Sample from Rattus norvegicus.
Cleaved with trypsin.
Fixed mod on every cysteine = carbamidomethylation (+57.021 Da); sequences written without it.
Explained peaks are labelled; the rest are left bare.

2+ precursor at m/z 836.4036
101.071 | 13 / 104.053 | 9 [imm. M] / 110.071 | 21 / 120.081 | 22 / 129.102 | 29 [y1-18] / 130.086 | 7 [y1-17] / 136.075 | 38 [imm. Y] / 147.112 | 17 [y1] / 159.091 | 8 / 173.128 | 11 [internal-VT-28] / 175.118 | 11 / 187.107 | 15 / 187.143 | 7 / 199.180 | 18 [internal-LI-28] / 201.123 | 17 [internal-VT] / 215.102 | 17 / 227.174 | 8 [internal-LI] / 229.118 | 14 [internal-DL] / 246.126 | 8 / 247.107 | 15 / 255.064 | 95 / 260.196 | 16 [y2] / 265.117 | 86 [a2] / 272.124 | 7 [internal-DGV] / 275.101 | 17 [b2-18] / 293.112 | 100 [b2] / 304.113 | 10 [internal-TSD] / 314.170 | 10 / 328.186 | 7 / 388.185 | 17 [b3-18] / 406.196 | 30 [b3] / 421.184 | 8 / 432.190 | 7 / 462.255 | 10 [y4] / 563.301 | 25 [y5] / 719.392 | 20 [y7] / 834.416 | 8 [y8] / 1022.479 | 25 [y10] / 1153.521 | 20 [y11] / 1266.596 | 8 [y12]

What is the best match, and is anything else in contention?
EYLIMGMDGVTSDLK
How sure: very strong, 99%

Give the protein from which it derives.
Complement C4 (C4, P08649), residues 1675 to 1689 (shared; other genes: 3).

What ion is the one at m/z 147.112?
That's y1 at m/z 147.112, in other words the last residue (K), charge 1+.

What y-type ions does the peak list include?
y1, y2, y4, y5, y7, y8, y10, y11 and y12.

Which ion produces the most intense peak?
mz=293.112; ion=b2; description=the first 2 residues (EY), charge 1+